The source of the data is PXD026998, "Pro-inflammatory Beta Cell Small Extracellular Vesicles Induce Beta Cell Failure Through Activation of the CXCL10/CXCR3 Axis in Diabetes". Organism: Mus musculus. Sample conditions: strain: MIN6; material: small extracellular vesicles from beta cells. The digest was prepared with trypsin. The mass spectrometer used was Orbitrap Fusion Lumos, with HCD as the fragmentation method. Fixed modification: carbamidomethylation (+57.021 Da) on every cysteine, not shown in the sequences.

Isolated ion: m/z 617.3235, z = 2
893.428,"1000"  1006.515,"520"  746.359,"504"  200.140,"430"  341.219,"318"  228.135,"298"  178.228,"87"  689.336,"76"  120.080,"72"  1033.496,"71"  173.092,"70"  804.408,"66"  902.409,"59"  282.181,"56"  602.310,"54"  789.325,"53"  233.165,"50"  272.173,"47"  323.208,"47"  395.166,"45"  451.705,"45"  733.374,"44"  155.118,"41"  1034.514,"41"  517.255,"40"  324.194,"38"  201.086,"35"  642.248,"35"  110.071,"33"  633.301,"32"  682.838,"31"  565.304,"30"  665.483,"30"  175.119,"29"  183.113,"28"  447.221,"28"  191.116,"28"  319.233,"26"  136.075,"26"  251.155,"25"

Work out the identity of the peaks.
175.12 [y1 +R]; 272.17 [y2 +P]; 602.31 [y5 +GSW]; 689.34 [y6 +S]; 746.36 [y7 +G]; 893.43 [y8 +F]; 447.22 [y8++]; 1006.52 [y9 +L]; 228.14 [b2 +NL]; 341.22 [b3 +L]; 323.21 [b3-H2O]; 324.19 [b3-NH3]; 200.14 [a2]; 120.08 [F immonium]

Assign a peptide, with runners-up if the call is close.
* NLLFGSGSWPR [99%]

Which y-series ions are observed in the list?
y1, y2, y5, y6, y7, y8 and y9.

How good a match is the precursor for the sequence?
With a calculated m/z of 617.3224, the error comes to +1.8 ppm.

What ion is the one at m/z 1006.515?
m/z 1006.515 is y9: the last 9 residues (LFGSGSWPR), charge 1+.